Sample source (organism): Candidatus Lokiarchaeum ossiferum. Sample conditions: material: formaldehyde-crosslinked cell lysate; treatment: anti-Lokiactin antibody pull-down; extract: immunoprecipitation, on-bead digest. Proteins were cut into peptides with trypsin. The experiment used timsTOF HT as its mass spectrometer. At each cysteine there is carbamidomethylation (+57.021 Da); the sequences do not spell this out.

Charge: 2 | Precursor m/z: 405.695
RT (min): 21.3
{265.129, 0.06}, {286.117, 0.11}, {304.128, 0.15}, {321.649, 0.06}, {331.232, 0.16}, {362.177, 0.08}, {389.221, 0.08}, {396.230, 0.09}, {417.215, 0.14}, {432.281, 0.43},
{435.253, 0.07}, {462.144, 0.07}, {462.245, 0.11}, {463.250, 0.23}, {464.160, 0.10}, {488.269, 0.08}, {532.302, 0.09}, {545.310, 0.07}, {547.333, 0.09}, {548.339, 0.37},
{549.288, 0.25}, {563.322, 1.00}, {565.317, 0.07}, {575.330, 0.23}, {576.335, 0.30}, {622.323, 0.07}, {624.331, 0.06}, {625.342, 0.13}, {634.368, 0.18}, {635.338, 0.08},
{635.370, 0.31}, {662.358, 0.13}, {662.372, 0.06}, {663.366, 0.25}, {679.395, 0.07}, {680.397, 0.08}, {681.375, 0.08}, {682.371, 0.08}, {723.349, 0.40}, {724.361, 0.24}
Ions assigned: 331.232 y3 +ALK; 432.281 y4 +T; 563.322 y5 +M; 723.349 y6 +C; 362.177 y6²⁺; 545.310 y5-H2O; 462.144 b4-H2O; 417.215 int. MTAL; 464.160 int. CMTA
ID: SCMTALK (prob. 95%)
Theoretical neutral mass: 809.3775 Da | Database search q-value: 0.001 | Source protein: Ferredoxin--NADP reductase (NEF87_004805, A0ABY6HYA4) | Species: Candidatus Lokiarchaeum | Measured neutral mass: 809.375 Da | Stretches of unproven order: A5-K7